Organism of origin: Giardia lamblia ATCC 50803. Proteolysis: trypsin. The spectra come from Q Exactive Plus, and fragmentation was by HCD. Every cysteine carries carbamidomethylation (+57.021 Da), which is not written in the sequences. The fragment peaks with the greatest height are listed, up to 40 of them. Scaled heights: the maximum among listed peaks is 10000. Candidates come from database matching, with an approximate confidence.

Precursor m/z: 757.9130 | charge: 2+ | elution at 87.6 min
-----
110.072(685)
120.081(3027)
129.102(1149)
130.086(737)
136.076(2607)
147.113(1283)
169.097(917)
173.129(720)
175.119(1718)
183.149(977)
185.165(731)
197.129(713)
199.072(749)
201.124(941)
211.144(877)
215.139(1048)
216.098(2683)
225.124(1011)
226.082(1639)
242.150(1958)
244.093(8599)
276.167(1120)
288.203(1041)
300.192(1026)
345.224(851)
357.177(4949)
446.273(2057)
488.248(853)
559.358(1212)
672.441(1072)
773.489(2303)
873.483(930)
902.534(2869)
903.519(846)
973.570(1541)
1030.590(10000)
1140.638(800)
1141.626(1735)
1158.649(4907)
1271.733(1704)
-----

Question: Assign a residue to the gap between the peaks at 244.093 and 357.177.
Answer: Gap of 113.084 observed, consistent with residue mass 113.084 for leucine or isoleucine (L/I).

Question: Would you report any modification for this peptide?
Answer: Negative.

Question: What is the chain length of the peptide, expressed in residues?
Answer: Length: 14 residues.

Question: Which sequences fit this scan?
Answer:
  NELQGAETLITGLR	0.99

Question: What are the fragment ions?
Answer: 175.119: y1, 197.129: internal-TL-H2O, 215.139: internal-TL, 216.098: a2, 226.082: b2-H2O, 242.150: internal-LQ, 244.093: b2, 288.203: y2, 345.224: y3, 357.177: b3, 446.273: y4, 559.358: y5, 672.441: y6, 773.489: y7, 902.534: y8, 973.570: y9, 1030.590: y10, 1140.638: y11-H2O, 1141.626: y11-NH3, 1158.649: y11, 1271.733: y12